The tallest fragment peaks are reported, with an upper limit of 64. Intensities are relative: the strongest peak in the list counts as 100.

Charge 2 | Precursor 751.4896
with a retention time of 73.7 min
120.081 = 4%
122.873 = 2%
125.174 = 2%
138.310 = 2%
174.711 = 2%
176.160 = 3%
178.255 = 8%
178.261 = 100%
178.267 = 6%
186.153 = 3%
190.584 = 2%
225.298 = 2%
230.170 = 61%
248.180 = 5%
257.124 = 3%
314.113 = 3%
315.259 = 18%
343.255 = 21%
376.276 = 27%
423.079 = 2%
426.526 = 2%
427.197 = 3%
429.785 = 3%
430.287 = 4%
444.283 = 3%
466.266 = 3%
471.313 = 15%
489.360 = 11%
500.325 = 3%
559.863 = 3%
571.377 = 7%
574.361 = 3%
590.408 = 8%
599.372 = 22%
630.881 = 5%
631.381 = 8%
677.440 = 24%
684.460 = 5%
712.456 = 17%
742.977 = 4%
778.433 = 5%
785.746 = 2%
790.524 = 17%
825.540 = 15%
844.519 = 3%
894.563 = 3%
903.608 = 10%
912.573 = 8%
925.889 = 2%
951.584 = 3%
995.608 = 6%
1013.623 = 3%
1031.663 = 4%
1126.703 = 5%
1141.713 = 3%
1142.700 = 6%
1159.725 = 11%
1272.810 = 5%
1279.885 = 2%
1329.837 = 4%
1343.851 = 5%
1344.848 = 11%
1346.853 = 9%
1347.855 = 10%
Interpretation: (tmt)-IQQLLSTLK(tmt) - 0.99
Theoretical neutral mass: 1500.9645 Da | Precursor error: +0.1 ppm | Share of listed intensity explained: 58% | Bond coverage: 8 of 8 | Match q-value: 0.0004 | Neutral mass: 1500.965 Da | Stretches of unproven order: none
Matched peaks:
- 230.170: cleaved tag
- 376.276: y1
- 677.440: y4
- 599.372: b3
- 343.255: b1
- 315.259: a1
- 790.524: y5
- 712.456: b4
- 471.313: b2
- 825.540: b5
- 489.360: y2
- 1159.725: y8
- 903.608: y6
- 590.408: y3
- 912.573: b6
- 571.377: a3
- 995.608: b7-H2O
- 1142.700: y8-NH3
- 1126.703: b8
- 684.460: a4
- 742.977: prec-NH3²⁺
- 1031.663: y7
- 1013.623: b7
- 257.124: int. QQ
- 1141.713: y8-H2O
- 894.563: b6-H2O

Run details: Organism: Cricetulus griseus. The sample: tmt channels: CHO-K1-IgG cells, CHL-YN-IgG cells, lung tissue (triplicates); fraction: 23. The proteins were cleaved with trypsin. Note that the data were acquired on Orbitrap Fusion Lumos with HCD fragmentation.